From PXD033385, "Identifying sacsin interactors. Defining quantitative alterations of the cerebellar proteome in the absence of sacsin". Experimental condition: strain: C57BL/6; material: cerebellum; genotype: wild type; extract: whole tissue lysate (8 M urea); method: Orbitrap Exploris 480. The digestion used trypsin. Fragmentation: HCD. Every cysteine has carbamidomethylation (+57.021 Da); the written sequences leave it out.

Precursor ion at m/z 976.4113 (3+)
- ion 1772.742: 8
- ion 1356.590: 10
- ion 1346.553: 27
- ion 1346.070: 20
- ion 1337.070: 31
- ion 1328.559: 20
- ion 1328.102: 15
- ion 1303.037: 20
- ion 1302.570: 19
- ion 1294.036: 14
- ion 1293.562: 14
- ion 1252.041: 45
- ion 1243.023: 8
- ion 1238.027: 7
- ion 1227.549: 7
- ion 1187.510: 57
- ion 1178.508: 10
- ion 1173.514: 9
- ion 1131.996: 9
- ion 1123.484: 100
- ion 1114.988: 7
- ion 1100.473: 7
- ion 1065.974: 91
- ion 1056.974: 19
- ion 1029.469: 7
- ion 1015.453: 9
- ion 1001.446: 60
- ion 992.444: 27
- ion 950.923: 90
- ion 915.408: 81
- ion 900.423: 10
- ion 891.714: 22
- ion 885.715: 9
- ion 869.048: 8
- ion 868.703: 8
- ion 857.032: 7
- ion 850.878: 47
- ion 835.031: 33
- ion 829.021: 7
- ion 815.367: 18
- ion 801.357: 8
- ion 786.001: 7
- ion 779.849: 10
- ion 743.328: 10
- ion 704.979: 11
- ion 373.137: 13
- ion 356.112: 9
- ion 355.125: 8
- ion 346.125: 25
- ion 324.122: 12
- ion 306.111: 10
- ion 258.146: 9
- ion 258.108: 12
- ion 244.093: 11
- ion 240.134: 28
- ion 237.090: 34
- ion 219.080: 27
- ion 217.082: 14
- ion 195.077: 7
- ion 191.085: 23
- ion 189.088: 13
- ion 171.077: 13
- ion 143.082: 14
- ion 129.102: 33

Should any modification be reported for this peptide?
No, nothing to report.

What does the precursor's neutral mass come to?
2926.212 Da, which is the difference m/z − 1.00728 multiplied by 3.

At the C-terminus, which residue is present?
Serine, symbol S.

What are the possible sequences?
SEEKPETVEEEDRAAEATEDQETSMS
Confidence in the match: secure
Alternatives: none in contention

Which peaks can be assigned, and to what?
237.090 = y2+ | 324.122 = y3+ | 217.082 = b2+ | 346.125 = b3+ | 801.357 = b7+ | 900.423 = b8+ | 1029.469 = b9+ | 779.849 = b13++ | 815.367 = b14++ | 850.878 = b15++ | 915.408 = b16++ | 950.923 = b17++ | 1001.446 = b18++ | 1065.974 = b19++ | 1123.484 = b20++ | 1187.510 = b21++ | 1252.041 = b22++ | 1302.570 = b23++ | 1346.070 = b24++ | 219.080 = y2-H2O+ | 306.111 = y3-H2O+ | 992.444 = b18-H2O++ | 1056.974 = b19-H2O++ | 1114.988 = b20-NH3++ | 1178.508 = b21-H2O++ | 1243.023 = b22-H2O++ | 1293.562 = b23-H2O++ | 1294.036 = b23-NH3++ | 1337.070 = b24-H2O++ | 189.088 = a2+ | 143.082 = int AA | 240.134 = int EK-H2O | 244.093 = int DQ | 258.108 = int QE | 258.146 = int EK | 355.125 = int EDQ-H2O | 373.137 = int EDQ

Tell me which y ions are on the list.
y2 and y3.

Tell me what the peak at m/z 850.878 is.
You are looking at b15++ at m/z 850.878, which corresponds to the first 15 residues (SEEKPETVEEEDRAA), charge 2+.

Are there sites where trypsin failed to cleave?
Uncut after R13; total 1.

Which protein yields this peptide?
Caytaxin (Atcay, Q8BHE3, Mus musculus), residues 347 to 372.